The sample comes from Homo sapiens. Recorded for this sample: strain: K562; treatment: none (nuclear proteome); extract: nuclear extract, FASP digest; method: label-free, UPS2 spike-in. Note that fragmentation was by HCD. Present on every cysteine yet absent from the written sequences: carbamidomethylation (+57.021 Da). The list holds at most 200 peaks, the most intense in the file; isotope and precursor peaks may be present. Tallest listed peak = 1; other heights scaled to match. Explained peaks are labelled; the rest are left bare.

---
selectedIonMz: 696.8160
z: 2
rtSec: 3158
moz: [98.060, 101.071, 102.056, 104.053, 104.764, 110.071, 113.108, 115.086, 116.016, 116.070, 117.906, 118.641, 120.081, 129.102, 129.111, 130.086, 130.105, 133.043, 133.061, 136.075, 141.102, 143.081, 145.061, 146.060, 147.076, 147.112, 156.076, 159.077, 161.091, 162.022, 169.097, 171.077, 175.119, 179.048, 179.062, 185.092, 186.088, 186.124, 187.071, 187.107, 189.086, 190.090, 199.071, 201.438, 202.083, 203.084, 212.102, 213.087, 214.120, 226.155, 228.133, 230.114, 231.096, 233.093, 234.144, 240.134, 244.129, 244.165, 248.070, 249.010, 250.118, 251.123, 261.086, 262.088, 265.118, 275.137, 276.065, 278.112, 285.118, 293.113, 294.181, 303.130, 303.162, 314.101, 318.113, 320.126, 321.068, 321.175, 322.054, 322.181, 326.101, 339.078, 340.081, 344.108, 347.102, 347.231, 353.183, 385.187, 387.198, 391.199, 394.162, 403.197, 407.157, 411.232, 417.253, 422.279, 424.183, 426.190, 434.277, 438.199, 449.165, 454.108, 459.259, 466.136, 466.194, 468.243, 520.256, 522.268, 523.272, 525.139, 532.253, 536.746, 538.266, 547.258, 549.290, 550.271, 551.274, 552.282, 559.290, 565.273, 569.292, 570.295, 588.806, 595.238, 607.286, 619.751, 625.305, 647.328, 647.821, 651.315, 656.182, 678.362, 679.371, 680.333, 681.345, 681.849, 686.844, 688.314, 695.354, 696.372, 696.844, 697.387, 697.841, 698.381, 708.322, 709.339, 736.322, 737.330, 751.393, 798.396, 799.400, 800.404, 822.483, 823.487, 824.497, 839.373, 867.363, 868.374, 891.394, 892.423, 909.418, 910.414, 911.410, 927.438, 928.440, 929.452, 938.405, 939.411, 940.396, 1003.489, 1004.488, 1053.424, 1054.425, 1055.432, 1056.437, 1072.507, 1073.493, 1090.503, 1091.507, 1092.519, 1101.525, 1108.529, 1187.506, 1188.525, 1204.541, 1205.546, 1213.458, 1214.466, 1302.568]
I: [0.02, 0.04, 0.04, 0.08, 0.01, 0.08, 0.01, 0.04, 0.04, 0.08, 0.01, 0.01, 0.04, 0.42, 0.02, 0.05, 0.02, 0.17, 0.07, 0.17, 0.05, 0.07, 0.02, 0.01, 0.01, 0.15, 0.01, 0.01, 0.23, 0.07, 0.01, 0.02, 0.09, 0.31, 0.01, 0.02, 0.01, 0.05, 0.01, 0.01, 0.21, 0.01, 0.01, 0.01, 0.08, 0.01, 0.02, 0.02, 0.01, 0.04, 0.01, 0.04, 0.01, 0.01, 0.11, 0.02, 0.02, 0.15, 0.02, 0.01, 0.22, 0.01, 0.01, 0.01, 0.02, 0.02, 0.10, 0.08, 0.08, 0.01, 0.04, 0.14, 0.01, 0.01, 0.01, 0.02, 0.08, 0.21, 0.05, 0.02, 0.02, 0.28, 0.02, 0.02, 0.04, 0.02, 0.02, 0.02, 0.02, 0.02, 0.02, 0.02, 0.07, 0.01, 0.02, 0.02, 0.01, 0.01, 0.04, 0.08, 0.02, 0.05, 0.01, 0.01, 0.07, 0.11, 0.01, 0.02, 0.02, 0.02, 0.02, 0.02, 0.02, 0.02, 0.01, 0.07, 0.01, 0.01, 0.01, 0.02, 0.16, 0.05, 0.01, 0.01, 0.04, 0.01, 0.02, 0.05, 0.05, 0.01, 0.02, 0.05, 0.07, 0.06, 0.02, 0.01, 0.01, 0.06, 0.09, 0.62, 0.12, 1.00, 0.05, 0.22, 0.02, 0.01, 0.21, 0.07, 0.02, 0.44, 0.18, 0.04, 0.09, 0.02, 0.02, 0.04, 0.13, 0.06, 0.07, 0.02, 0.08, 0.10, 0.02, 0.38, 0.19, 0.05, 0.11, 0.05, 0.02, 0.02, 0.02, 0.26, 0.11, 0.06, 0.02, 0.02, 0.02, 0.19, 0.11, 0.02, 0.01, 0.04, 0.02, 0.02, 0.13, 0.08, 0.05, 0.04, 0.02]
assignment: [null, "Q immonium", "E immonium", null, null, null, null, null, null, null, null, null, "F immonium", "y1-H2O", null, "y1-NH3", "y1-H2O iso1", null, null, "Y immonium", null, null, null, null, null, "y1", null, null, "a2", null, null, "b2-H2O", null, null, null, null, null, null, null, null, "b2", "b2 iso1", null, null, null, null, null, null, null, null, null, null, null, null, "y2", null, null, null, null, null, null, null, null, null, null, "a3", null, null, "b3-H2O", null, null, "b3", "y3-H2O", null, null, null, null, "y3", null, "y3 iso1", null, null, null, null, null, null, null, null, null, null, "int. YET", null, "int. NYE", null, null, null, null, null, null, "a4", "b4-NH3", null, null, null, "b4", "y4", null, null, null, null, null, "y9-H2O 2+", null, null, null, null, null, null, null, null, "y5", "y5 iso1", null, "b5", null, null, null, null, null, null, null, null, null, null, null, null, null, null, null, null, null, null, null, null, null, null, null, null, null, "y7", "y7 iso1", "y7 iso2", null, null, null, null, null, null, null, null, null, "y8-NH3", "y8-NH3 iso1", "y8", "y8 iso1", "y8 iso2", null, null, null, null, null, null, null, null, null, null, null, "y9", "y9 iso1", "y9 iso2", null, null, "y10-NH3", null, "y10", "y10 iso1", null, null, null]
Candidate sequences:
1) TSNYETQTFSSK	99%
Modifications: none | Calculated mass: 1391.6205 Da | Precursor mass error: -2.2 ppm | Backbone bonds with an ion: 9 of 11 | Protein match: Pre-mRNA-processing-splicing factor 8 (PRPF8, Q6P2Q9) | Order not fixed by the main ion series: T1-S2, T6-Q7